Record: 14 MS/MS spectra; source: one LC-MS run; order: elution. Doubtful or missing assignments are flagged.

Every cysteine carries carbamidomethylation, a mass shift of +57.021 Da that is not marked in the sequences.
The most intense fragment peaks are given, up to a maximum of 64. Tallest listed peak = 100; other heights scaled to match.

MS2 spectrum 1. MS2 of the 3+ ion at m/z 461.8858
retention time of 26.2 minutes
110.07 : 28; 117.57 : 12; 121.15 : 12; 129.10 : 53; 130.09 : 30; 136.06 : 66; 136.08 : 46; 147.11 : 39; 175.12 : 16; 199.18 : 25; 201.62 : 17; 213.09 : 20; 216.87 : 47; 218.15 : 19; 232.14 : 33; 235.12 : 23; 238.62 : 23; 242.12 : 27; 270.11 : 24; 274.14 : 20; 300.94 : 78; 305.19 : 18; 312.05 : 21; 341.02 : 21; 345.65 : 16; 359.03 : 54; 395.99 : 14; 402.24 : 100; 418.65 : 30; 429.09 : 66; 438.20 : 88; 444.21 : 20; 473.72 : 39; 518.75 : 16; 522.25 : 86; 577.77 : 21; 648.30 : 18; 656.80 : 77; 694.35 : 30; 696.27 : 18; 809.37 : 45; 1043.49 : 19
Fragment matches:
  147.11 y1 +K
  218.15 y2 +A
  305.19 y3 +S
  402.24 y4 +P
  201.62 y4^2
  694.35 y6 +YE
  809.37 y7 +D
  473.72 y8^2 +H
  1043.49 y9 +P
  522.25 y9^2
  577.77 y10^2 +E[-18.0106]
  656.80 y12^2 +GT
  438.20 b5
  345.65 b7^2 +HD
  129.10 y1-18
  130.09 y1-17
  648.30 y12-17^2
  213.09 internal TE[-18.0106]
  235.12 internal PH
  270.11 internal GTE[-18.0106]
  110.07 imm. H
  136.08 imm. Y
Peptide call: AGTE[-18.0106]PHDYEPSAK, 0.75; else AGT[-18.0106]EPHDYEPSAK, 0.15

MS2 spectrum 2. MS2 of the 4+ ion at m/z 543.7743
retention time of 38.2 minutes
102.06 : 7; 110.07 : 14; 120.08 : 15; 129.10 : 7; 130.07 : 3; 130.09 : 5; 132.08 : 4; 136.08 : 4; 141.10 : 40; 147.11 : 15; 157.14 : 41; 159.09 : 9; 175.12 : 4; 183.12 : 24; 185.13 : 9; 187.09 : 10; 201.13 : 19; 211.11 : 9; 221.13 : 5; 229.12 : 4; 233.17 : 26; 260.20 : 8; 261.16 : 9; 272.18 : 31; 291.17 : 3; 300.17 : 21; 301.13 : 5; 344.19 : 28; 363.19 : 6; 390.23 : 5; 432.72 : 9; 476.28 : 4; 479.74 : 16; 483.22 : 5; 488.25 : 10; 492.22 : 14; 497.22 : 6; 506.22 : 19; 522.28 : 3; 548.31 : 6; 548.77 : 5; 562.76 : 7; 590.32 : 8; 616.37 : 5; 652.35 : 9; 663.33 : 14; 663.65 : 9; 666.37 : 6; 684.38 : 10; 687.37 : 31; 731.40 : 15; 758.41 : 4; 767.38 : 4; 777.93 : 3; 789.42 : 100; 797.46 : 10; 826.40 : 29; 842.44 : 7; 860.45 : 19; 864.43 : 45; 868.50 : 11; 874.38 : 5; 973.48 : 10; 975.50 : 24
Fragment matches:
  175.12 y1 +R
  652.35 y6
  767.38 y7 +D
  864.43 y8 +P
  432.72 y8^2
  185.13 b2 +AI
  157.14 a2
  102.06 imm. E
  110.07 imm. H
  120.08 imm. F
Peptide call: AINTGGRN[+0.9840]GESHLPDGSFSVR, 0.60; else AIN[+0.9840]TGGRNGESHLPDGSFSVR, 0.15; else anything else, 0.25

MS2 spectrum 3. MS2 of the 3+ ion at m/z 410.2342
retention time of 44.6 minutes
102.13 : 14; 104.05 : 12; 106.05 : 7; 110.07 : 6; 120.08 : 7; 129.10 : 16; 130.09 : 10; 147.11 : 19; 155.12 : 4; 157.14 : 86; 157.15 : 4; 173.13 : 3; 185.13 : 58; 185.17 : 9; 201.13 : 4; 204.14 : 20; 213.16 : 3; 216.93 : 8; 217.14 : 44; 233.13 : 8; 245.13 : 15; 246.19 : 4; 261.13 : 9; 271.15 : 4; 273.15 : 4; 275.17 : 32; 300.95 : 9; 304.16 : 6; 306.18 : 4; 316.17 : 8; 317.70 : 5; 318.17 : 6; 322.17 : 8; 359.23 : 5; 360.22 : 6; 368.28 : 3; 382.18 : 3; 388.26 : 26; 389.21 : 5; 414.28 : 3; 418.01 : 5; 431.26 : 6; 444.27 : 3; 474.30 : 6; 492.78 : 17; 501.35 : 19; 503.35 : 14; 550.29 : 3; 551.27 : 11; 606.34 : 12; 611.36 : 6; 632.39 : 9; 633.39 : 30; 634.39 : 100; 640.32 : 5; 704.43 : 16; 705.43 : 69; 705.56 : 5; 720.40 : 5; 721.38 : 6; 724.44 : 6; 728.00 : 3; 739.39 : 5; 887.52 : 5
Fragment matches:
  147.11 y1 +K
  246.19 y2 +V
  173.13 y3^2 +V
  474.30 y4 +E
  611.36 y5 +H
  306.18 y5^2
  724.44 y6 +L
  887.52 y7 +Y
  444.27 y7^2
  492.78 y8^2 +P
  245.13 b2 +PF
  129.10 y1-18
  130.09 y1-17
  217.14 a2
  110.07 imm. H
  120.08 imm. F
Peptide call: PFPYLHEVVK, 0.95
Modified residues: none
Mass error: +12.7 ppm
Matched intensity: 19%
Bonds covered: 8 of 9

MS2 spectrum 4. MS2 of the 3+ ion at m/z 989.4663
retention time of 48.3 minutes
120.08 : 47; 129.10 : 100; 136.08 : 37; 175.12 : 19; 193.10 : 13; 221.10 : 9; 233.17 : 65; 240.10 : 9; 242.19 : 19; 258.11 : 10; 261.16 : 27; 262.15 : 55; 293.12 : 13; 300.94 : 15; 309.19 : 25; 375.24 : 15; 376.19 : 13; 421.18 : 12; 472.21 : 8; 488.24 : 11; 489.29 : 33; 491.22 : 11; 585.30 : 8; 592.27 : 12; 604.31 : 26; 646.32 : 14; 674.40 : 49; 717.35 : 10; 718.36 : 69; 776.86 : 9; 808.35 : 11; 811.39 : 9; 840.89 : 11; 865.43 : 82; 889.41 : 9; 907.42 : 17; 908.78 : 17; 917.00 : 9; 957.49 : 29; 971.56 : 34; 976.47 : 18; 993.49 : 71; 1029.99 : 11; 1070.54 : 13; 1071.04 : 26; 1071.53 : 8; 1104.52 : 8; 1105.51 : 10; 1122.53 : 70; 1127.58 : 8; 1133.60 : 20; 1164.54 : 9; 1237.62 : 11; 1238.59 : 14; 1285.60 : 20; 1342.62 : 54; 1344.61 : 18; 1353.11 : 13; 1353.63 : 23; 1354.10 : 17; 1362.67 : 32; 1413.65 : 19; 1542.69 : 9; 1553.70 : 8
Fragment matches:
  175.12 y1 +R
  262.15 y2 +S
  375.24 y3 +I
  489.29 y4 +N
  604.31 y5 +D
  718.36 y6 +N
  865.43 y7 +F
  993.49 y8 +Q
  1122.53 y9 +E
  1285.60 y10 +Y
  1342.62 y11 +G
  1413.65 y12 +A
  1029.99 y18^2
  1353.11 y24^2
  261.16 b2 +LF
  376.19 b3 +D
  491.22 b4 +D
  592.27 b5 +T
  808.35 b7 +SE
  907.42 b8 +V
  776.86 b14^2
  840.89 b16^2 +AG
  976.47 y8-17
  488.24 y8-18^2
  1104.52 y9-18
  1105.51 y9-17
  1344.61 y24-17^2
  889.41 b8-18
  233.17 a2
  193.10 internal GY-28
  221.10 internal GY
  240.10 internal EQ-18
  258.11 internal EQ
  293.12 internal YE
  421.18 internal YEQ
  120.08 imm. F
  136.08 imm. Y
Peptide call: LFDDTSEVKESTAEAGYEQFNDNISR picked at isotope +1, 0.99
Modified residues: none
Matched intensity: 64%
Bonds covered: 18 of 25

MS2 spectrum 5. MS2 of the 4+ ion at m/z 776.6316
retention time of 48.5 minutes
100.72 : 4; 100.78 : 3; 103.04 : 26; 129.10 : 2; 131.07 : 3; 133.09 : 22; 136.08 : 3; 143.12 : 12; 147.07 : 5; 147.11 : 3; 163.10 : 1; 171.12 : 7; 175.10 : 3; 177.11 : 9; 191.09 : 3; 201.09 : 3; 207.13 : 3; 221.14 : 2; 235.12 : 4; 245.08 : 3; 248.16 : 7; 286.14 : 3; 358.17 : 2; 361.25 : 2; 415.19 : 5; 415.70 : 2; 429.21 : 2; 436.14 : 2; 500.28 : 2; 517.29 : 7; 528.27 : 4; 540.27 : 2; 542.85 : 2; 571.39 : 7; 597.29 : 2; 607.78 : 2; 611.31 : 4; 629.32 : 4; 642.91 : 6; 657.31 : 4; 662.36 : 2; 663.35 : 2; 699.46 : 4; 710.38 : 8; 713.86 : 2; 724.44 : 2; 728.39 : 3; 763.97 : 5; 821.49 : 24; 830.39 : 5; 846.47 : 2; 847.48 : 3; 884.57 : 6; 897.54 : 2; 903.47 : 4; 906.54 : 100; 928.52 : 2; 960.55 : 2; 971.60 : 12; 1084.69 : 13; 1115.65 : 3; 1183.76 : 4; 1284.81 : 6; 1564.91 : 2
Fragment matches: no assignments
Peptide call: no reliable match

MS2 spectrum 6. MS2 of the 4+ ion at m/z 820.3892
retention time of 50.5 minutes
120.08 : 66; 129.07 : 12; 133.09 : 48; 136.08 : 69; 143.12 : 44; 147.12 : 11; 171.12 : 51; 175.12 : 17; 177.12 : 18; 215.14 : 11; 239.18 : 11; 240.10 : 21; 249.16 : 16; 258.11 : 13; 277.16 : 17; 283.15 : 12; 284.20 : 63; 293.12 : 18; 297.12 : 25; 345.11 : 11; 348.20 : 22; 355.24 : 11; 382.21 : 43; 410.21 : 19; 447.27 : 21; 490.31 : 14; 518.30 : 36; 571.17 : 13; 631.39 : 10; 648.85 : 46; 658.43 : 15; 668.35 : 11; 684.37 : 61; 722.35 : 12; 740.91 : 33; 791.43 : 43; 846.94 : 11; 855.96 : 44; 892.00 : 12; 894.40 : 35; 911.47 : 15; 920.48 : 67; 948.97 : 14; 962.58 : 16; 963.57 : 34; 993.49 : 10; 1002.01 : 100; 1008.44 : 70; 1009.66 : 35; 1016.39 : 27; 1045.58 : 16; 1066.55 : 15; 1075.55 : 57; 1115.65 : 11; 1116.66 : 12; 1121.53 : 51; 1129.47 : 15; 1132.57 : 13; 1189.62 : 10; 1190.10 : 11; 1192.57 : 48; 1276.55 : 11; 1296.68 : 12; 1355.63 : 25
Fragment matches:
  175.12 y1 +R
  658.43 y5
  1045.58 y9
  1296.68 y12 +GGH
  648.85 y12^2
  684.37 y13^2 +A
  740.91 y14^2 +L
  791.43 y15^2 +T
  855.96 y16^2 +E
  920.48 y17^2 +E
  1002.01 y18^2 +Y
  1075.55 y19^2 +F
  258.11 b2 +EQ
  1016.39 b9
  1129.47 b10 +L
  1276.55 b11 +F
  846.94 y16-18^2
  911.47 y17-18^2
  993.49 y18-17^2
  240.10 b2-18
  297.12 b3-18
  410.21 b4-18
  129.07 internal AG
  143.12 internal GI-28
  171.12 internal GI
  215.14 internal TL
  293.12 internal YE
  345.11 internal DNN[+0.9840]
  120.08 imm. F
  136.08 imm. Y
Peptide call: EQGIEDNN[+0.9840]DLFYEETLAGGHGTNDKELLR, 0.45; else EQGIEDN[+0.9840]NDLFYEETLAGGHGTNDKELLR, 0.40; else anything else, 0.15

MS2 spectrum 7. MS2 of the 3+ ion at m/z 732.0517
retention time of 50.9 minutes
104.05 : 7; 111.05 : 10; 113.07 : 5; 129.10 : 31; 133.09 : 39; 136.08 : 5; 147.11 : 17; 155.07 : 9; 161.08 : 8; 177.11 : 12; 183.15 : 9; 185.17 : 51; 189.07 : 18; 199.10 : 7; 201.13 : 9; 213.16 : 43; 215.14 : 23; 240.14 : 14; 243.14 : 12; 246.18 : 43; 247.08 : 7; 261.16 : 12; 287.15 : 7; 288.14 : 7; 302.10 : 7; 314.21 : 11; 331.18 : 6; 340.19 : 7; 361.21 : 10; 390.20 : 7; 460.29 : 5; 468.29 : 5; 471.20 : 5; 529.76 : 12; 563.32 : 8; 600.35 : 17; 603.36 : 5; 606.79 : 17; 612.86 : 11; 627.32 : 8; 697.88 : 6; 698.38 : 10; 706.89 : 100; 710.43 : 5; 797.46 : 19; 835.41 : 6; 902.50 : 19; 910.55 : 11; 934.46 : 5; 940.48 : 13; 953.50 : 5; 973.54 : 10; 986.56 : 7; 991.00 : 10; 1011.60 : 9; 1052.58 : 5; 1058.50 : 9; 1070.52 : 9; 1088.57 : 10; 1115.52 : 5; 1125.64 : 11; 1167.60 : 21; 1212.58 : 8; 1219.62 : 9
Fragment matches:
  261.16 y2 +KN
  390.20 y3 +E
  600.35 y5 +PI
  1070.52 y9
  835.41 y14^2
  940.48 y16^2 +PL
  627.32 y16^3
  991.00 y17^2 +T
  213.16 b2 +IV
  314.21 b3 +T
  185.17 a2
  340.19 internal PIE
  468.29 internal PIEK
  471.20 internal GYSY
  136.08 imm. Y
Peptide call: IVTPLGYEHLGYSYPIEKN picked at isotope +1, 0.75; else anything else, 0.25

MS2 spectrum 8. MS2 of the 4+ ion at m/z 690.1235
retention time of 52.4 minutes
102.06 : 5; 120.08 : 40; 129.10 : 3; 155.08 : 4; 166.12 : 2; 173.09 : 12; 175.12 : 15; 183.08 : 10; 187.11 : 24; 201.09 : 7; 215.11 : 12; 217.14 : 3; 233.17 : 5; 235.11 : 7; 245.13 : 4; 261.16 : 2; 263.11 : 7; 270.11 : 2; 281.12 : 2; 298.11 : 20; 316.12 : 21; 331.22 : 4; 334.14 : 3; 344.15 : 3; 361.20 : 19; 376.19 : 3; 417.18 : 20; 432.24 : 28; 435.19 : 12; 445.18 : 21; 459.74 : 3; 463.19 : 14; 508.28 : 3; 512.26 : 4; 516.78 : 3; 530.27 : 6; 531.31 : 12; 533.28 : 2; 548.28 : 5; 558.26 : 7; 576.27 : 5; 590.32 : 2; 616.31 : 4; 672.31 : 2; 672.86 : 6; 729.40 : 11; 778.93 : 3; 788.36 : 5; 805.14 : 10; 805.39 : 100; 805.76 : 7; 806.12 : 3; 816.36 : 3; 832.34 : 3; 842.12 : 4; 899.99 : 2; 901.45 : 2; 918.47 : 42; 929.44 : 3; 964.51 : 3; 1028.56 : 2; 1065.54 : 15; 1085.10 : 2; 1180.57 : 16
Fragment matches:
  175.12 y1 +R
  331.22 y2 +R
  166.12 y2^2
  508.28 y8^2
  616.31 y10^2 +TD
  672.86 y11^2 +I
  729.40 y12^2 +L
  778.93 y13^2 +V
  899.99 y15^2 +NQ
  964.51 y16^2 +E
  1028.56 y17^2 +K
  1085.10 y18^2 +L
  215.11 b2 +DV
  672.31 y5-17
  187.11 a2
  102.06 imm. E
  120.08 imm. F
Peptide call: DVEPFLKENQVLITDQVVENDRR picked at isotope +1, 0.99
Modified residues: none
Matched intensity: 22%
Bonds covered: 12 of 22

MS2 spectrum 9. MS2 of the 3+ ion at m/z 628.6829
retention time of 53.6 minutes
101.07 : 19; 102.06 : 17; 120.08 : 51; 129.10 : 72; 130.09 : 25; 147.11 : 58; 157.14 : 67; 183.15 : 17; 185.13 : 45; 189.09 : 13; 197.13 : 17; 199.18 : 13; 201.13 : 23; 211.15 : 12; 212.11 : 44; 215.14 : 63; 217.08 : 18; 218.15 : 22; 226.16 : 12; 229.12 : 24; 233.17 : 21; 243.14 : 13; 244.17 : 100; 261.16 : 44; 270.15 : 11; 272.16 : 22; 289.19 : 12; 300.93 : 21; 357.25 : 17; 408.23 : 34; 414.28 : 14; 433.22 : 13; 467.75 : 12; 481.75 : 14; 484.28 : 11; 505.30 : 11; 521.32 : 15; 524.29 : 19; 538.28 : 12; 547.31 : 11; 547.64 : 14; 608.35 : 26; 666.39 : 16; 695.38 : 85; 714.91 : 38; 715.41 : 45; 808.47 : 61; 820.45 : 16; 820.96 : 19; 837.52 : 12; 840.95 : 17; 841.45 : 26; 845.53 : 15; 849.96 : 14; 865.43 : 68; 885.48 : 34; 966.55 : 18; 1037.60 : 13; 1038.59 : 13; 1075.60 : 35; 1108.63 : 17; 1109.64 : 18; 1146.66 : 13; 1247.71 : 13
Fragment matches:
  147.11 y1 +K
  261.16 y2 +N
  408.23 y3 +F
  521.32 y4 +L
  608.35 y5 +S
  695.38 y6 +S
  808.47 y7 +L
  1146.66 y11
  1247.71 y12 +T
  849.96 y16^2
  885.48 y17^2 +A
  185.13 b2 +IA
  865.43 b9
  433.22 b9^2
  481.75 b10^2 +P
  538.28 b11^2 +I
  129.10 y1-18
  130.09 y1-17
  840.95 y16-18^2
  841.45 y16-17^2
  157.14 a2
  183.15 internal PI-28
  201.13 internal LS
  211.15 internal PI
  101.07 imm. Q
  120.08 imm. F
Peptide call: IAQDAHTAGPILSSLFNK picked at isotope +1, 0.99
Modified residues: none
Matched intensity: 51%
Bonds covered: 13 of 17

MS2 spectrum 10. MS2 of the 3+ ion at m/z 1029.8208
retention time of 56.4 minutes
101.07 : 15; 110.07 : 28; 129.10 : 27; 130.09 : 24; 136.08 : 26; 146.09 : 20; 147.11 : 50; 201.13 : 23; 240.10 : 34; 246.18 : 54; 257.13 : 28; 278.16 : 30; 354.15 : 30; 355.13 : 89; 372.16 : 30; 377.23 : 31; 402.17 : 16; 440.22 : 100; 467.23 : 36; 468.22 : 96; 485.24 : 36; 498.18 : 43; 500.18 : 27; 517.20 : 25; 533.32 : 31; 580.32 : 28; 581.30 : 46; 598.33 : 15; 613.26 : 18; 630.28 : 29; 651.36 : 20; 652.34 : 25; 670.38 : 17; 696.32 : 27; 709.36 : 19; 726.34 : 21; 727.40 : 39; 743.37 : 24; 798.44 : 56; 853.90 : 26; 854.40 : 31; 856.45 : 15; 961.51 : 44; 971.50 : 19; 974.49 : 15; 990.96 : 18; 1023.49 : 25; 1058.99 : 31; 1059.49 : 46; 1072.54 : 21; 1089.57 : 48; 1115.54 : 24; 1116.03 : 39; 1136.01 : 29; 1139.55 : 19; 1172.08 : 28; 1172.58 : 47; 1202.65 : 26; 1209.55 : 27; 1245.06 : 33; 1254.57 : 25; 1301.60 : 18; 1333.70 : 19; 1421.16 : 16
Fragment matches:
  147.11 y1 +K
  278.16 y2 +M
  377.23 y3 +V
  533.32 y5 +GV
  670.38 y6 +H
  727.40 y7 +G
  798.44 y8 +A
  961.51 y9 +Y
  1089.57 y10 +Q
  1202.65 y11 +I
  1333.70 y12 +M
  1136.01 y20^2
  1209.55 y21^2 +F
  1245.06 y22^2 +A
  1301.60 y23^2 +I
  257.13 b2 +QQ
  372.16 b3 +D
  485.24 b4 +I
  598.33 b5 +I
  129.10 y1-18
  130.09 y1-17
  1072.54 y10-17
  240.10 b2-17
  354.15 b3-18
  355.13 b3-17
  467.23 b4-18
  468.22 b4-17
  580.32 b5-18
  581.30 b5-17
  651.36 b6-18
  652.34 b6-17
  101.07 a1
  110.07 imm. H
  136.08 imm. Y
Peptide call: QQDIIAFGDEDNDYEMIQYAGHGVVMK picked at isotope +1, 0.99
Modified residues: none
Matched intensity: 57%
Bonds covered: 17 of 26

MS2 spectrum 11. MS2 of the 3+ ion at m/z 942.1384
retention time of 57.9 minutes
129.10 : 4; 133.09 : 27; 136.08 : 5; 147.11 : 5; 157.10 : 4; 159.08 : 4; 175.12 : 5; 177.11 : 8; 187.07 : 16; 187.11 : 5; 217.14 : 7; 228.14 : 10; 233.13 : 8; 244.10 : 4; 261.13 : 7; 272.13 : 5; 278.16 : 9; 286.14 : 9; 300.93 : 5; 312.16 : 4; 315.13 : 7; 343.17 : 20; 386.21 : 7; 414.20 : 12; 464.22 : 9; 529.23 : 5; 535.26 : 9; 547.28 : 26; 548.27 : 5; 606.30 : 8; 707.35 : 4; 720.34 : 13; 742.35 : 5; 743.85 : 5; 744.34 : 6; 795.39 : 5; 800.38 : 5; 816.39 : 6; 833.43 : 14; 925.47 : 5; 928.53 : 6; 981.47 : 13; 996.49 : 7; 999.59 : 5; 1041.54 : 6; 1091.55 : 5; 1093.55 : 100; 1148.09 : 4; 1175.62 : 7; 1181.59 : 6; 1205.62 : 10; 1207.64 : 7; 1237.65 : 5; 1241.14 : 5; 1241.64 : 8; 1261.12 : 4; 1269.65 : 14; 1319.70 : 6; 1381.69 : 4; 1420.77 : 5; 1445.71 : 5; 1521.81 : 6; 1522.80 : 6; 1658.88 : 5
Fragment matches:
  147.11 y1 +K
  278.16 y2 +M
  464.22 y4 +GE
  535.26 y5 +A
  606.30 y6 +A
  720.34 y7 +N
  833.43 y8 +L
  996.49 y9 +Y
  1093.55 y10 +P
  547.28 y10^2
  1420.77 y13 +TLI
  1521.81 y14 +T
  1658.88 y15 +H
  1041.54 y18^2 +M[+15.9949]YI
  1148.09 y20^2 +NV
  1205.62 y21^2 +D
  1269.65 y23^2 +GA
  187.07 b2 +AD
  286.14 b3 +V
  343.17 b4 +G
  414.20 b5 +A
  529.23 b6 +D
  742.35 b8 +NV
  129.10 y1-18
  261.13 y2-17
  816.39 y8-17
  1261.12 y23-17^2
  743.85 b14-18^2
  744.34 b14-17^2
  800.38 b15-18^2
  159.08 a2
  386.21 a5
  157.10 internal VG
  228.14 internal LN
  244.10 internal GAD
  272.13 internal DVG
  136.08 imm. Y
  1522.80 y14 isotope
Peptide call: ADVGADNVM[+15.9949]YIHTTLIPYLNAAGEMK picked at isotope +1, 0.98
Modified residues: oxidation on M9
Matched intensity: 69%
Bonds covered: 18 of 25

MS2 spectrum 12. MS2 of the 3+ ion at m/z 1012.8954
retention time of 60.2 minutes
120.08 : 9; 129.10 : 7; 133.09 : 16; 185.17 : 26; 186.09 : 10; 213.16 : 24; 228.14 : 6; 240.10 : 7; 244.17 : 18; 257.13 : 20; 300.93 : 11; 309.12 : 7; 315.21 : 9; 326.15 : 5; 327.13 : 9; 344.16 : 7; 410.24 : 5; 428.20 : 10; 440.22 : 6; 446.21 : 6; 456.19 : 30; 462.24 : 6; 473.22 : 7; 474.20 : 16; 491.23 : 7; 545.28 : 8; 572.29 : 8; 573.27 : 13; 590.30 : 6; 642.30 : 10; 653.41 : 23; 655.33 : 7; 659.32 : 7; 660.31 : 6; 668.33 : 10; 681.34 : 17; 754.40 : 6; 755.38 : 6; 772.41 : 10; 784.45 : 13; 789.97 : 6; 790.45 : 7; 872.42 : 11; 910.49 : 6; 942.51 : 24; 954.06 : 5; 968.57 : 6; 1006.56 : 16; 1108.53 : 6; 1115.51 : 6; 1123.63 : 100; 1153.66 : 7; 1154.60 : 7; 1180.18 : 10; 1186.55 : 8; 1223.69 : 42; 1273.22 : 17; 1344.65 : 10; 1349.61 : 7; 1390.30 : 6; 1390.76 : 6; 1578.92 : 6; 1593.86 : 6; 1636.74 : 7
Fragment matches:
  244.17 y2 +PK
  315.21 y3 +A
  653.41 y6 +PLQ
  784.45 y7 +M
  968.57 y9 +AI
  1153.66 y11 +NA
  1578.92 y15
  789.97 y15^2
  1123.63 y21^2
  1180.18 y22^2 +I
  1223.69 y23^2 +S
  1273.22 y24^2 +V
  186.09 b2 +QG
  257.13 b3 +A
  344.16 b4 +S
  491.23 b5 +F
  590.30 b6 +V
  129.10 y1-18
  240.10 b3-17
  326.15 b4-18
  327.13 b4-17
  473.22 b5-18
  474.20 b5-17
  572.29 b6-18
  573.27 b6-17
  659.32 b7-18
  660.31 b7-17
  772.41 b8-18
  1006.56 prec-18^3
  185.17 internal VI-28
  213.16 internal VI
  410.24 internal PLQA
  440.22 internal PQDV
  668.33 internal PQDVID
  120.08 imm. F
Peptide call: QGASFVSIPQDVIDSPIKNAAIMPLQAPK picked at isotope +1, 0.90
Modified residues: none
Matched intensity: 65%
Bonds covered: 14 of 28

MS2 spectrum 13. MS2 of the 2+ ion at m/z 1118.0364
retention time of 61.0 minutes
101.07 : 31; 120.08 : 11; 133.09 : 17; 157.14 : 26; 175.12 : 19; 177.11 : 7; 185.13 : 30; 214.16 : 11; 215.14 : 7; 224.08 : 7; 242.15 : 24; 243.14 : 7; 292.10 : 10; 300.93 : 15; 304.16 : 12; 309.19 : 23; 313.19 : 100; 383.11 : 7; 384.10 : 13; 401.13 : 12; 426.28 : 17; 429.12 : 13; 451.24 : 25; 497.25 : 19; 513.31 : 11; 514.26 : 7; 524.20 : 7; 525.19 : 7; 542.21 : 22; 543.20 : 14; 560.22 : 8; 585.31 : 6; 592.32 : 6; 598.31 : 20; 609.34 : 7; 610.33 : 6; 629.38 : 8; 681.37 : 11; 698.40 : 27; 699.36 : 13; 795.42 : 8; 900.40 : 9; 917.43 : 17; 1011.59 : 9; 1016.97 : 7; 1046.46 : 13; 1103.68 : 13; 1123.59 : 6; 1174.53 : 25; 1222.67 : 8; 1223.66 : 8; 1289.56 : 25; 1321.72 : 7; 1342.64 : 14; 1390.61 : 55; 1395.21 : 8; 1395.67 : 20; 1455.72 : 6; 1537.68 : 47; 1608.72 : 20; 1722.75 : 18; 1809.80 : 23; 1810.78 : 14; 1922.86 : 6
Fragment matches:
  175.12 y1 +R
  304.16 y2 +E
  451.24 y3 +F
  598.31 y4 +F
  699.36 y5 +T
  917.43 y6 +W[+31.9898]
  1174.53 y8 +QE
  1289.56 y9 +D
  1390.61 y10 +T
  1537.68 y11 +F
  1608.72 y12 +A
  1722.75 y13 +N
  1809.80 y14 +S
  1922.86 y15 +L
  185.13 b2 +AI
  313.19 b3 +Q
  426.28 b4 +L
  513.31 b5 +S
  698.40 b7 +NA
  900.40 y6-17
  1016.97 y16-18^2
  609.34 b6-18
  610.33 b6-17
  681.37 b7-17
  157.14 a2
  214.16 internal IQ-28
  242.15 internal IQ
  101.07 imm. Q
  120.08 imm. F
Peptide call: AIQLSNAFTDQEW[+31.9898]TFFER, 0.90
Modified residues: dioxidation on W13
Mass error: +13.5 ppm
Matched intensity: 64%
Bonds covered: 15 of 17

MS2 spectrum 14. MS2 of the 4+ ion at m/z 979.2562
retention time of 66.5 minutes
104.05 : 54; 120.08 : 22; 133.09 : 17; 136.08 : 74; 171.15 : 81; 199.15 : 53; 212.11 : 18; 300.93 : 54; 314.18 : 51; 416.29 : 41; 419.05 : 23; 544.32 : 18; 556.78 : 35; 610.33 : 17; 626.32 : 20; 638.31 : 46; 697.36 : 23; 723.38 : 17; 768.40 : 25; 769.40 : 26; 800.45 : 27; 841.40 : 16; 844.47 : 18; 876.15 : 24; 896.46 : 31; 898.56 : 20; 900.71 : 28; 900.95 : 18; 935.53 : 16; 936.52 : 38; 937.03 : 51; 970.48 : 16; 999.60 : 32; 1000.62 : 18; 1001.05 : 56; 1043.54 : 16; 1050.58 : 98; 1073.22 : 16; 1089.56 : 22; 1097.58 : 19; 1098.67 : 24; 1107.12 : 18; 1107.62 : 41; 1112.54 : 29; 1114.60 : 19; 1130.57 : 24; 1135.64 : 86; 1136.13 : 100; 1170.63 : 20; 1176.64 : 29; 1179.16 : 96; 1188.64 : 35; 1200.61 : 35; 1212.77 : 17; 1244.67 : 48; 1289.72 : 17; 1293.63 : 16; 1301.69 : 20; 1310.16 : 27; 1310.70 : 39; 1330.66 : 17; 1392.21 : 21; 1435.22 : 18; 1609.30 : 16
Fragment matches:
  416.29 y4
  800.45 y8
  1114.60 y11 +GEK
  936.52 y18^2
  1001.05 y19^2 +E
  1050.58 y20^2 +V
  1107.12 y21^2 +I
  1135.64 y22^2 +G
  1179.16 y23^2 +S
  1244.67 y24^2 +M
  1310.16 y25^2 +M
  1435.22 y27^2 +SY
  199.15 b2 +VV
  314.18 b3 +D
  626.32 b6 +PNT
  697.36 b7 +A
  768.40 b8 +A
  896.46 b9 +Q
  1043.54 b10 +F
  1130.57 b11 +S
  1293.63 b12 +Y
  1097.58 y11-17
  1170.63 y23-17^2
  1301.69 y25-17^2
  1112.54 b11-18
  171.15 a2
  212.11 internal PN
  104.05 imm. M
  120.08 imm. F
  136.08 imm. Y
  769.40 b8 isotope
  937.03 y18^2 isotope
  1107.62 y21^2 isotope
Peptide call: VVDPNTAAQFSYMMSGIVENATEITKGEKPATDLGVK picked at isotope +2, 0.90
Modified residues: none
Matched intensity: 61%
Bonds covered: 19 of 36

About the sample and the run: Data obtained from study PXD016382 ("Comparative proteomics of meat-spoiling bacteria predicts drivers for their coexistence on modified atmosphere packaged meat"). Sample conditions: material: bacterial cells; medium: meat simulation medium; time: exponential growth phase. Enzyme: trypsin. Which instrument and fragmentation? Q Exactive HF-X and HCD.